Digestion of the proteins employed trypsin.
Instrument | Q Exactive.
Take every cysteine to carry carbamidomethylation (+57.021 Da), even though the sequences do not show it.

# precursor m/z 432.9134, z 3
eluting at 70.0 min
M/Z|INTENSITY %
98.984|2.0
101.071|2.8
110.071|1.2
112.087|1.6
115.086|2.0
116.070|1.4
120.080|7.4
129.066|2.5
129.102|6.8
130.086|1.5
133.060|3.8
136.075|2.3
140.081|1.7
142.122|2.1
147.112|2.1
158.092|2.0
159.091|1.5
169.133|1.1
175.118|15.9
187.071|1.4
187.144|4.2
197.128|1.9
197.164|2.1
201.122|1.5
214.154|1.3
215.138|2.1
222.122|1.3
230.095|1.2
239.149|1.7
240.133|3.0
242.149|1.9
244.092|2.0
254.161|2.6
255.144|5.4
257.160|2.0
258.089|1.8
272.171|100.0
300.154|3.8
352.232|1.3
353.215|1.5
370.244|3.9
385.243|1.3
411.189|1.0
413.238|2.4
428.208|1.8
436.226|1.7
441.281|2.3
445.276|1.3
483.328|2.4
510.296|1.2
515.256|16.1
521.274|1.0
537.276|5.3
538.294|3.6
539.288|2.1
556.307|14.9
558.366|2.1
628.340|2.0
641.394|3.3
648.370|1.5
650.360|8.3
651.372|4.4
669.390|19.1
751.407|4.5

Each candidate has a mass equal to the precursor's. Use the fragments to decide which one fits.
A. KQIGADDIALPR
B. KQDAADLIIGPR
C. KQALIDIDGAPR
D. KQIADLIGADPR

Answer: D, KQIADLIGADPR. Ion types: b and y; matched: 4 for A, 3 for B, 7 for C and 9 for D.

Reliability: 0.99
Peak identities:
101.071	imm. Q
112.087	imm. R-NH3
120.080	b2-H2O 2+
129.066	internal GA
158.092	y1-NH3
175.118	y1
187.071	internal AD
214.154	internal QI-CO
239.149	b2-H2O
240.133	b2-NH3
242.149	internal QI
244.092	internal GAD
254.161	y2-H2O
255.144	y2-NH3
257.160	b2
272.171	y2
300.154	internal IAD
352.232	b3-H2O
353.215	b3-NH3
370.244	b3
413.238	internal IADL
441.281	b4
515.256	y5
538.294	b5-H2O
556.307	b5
628.340	y6
641.394	a6
669.390	b6